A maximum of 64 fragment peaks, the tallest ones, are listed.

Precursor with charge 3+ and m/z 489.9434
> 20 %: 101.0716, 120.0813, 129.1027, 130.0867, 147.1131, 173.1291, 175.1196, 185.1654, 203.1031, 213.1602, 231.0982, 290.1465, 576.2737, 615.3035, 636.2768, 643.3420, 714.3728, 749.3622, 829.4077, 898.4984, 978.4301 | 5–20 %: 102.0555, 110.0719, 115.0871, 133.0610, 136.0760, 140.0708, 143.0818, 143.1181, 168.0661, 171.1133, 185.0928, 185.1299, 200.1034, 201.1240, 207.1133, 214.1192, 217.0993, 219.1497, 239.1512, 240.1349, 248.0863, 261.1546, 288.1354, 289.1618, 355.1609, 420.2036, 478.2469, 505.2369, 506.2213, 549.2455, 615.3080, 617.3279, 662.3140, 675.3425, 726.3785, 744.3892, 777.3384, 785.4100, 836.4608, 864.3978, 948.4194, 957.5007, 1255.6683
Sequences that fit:
1. VIVAQKPDVEQNK - near certain
Elemental formula: C64H110N18O21; Theoretical neutral mass: 1466.8093 Da; Matched intensity: 26%; Protein: Pre-mRNA-splicing factor CWC22 homolog (CWC22, Q9HCG8); Precursor neutral mass: 1466.808 Da
Ion assignments: Q immonium at 101.0716, E immonium at 102.0555, y1-18 at 129.1027, y1-17 at 130.0867, y1 at 147.1131, a2 at 185.1654, b2 at 213.1602, y2 at 261.1546, y5 at 617.3279, y7 at 829.4077, y8 at 957.5007, y11 at 1255.6683

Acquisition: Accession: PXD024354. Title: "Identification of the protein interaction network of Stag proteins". Derived from Homo sapiens. Recorded for this sample: strain: HCT116 RAD21-mAID-mClover OsTIR1; material: chromatin-bound protein immunoprecipitate. The proteins were cleaved with trypsin. Measured on Q Exactive. Fragment peaks have been charge-reduced to 1+ wherever their charge could be determined.